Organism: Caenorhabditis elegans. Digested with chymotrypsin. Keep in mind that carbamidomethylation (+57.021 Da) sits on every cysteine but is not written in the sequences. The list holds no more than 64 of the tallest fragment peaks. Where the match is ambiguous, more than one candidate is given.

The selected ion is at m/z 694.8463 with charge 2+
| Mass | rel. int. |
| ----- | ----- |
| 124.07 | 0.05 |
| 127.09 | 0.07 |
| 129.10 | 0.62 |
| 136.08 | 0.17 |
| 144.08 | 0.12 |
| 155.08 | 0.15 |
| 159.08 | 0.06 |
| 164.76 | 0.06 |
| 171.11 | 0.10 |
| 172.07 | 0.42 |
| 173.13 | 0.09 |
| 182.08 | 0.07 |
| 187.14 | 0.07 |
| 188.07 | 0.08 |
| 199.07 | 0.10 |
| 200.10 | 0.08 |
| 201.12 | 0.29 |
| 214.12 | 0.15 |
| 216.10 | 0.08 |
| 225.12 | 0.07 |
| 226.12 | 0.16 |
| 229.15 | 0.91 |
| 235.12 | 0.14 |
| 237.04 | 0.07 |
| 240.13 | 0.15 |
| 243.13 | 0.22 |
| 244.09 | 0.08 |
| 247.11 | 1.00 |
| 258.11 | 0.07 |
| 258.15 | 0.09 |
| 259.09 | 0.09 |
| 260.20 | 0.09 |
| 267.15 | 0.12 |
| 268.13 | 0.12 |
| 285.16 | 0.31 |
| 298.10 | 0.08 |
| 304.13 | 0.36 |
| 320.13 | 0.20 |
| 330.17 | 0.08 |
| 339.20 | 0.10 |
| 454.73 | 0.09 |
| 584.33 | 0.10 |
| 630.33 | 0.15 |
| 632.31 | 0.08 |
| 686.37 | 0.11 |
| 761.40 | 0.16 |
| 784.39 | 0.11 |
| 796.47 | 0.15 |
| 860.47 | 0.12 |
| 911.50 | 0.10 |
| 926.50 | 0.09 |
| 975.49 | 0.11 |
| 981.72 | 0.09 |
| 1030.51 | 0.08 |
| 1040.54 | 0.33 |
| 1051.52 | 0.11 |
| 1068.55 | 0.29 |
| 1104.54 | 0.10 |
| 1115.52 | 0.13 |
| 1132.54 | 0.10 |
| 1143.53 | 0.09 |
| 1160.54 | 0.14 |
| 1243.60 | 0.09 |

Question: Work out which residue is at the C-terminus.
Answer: Leucine or isoleucine (L/I).

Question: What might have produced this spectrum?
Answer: NGLEDVRQM[+15.9949]TPL
Estimated confidence: near certain, 99%

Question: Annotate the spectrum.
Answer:
- 144.08: a2
- 172.07: b2
- 229.15: y2
- 267.15: b3-H2O
- 268.13: b3-NH3
- 285.16: b3
- 761.40: y6
- 784.39: b7
- 796.47: y7-CH4SO
- 860.47: y7
- 911.50: y8-CH4SO
- 975.49: y8
- 1040.54: y9-CH4SO
- 1104.54: y9
- 1132.54: a10
- 1160.54: b10

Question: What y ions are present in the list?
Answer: y2, y6, y7, y8 and y9.

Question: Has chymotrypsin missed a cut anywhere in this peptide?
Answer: Number missed: 1, directly after L3.